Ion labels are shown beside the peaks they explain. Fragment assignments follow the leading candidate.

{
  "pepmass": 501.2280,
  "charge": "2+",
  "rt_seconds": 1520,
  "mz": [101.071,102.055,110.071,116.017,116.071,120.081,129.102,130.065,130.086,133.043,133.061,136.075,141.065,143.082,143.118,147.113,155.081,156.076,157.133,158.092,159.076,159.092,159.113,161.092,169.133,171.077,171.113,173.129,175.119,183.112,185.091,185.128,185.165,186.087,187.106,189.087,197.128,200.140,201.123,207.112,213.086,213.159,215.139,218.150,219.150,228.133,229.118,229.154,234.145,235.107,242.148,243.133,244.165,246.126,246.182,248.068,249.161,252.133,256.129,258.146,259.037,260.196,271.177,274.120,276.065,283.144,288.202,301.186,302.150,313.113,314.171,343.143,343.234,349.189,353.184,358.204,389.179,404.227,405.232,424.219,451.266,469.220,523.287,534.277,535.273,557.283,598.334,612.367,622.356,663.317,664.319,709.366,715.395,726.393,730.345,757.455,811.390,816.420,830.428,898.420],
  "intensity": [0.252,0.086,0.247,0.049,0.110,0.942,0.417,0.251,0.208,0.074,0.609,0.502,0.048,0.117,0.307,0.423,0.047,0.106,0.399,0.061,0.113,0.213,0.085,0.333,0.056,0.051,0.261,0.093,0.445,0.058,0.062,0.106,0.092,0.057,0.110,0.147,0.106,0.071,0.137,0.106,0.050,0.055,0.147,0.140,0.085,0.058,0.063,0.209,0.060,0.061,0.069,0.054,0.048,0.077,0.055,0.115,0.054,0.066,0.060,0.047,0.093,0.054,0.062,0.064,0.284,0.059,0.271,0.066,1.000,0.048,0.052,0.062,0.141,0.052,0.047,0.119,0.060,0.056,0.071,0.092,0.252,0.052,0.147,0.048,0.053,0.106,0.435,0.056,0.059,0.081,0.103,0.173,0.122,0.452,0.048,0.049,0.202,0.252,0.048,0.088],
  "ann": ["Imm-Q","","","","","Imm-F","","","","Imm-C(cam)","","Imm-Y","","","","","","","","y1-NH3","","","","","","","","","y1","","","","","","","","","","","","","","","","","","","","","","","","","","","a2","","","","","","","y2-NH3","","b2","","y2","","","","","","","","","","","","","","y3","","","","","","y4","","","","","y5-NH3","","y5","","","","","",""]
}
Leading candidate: DC(+57.02)QFYLR, 99%
Mods: carbamidomethylation on C2 | Chemical formula: C44H64N12O13S | Explained intensity: 29% | Backbone bonds with an ion: 5 of 6 | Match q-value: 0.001 | Order taken from the database: D1-C2

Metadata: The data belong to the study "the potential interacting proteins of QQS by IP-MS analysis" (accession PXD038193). The sample was sourced from Arabidopsis thaliana. The study looks for proteins that interact with QQS in Arabidopsis anthers at flower stages 12-15. Anthers from plants overexpressing tagged QQS (35S:QQS-Flag or 35S:QQS-GFP) and from wild type were immunoprecipitated with anti-FLAG or anti-GFP and analysed by MS. Wild type serves as the background control for each tag. Anthers at flower stages 12-15 were collected; proteins were immunoprecipitated via the FLAG or GFP tag and analysed by LC-MS/MS on an LTQ instrument. Sample details: material: anthers; time: flower stage 12-15; genotype: wild type; extract: anti-FLAG immunoprecipitation. The proteins underwent trypsin digestion. The measurements used LTQ as the mass spectrometer and HCD for fragmentation.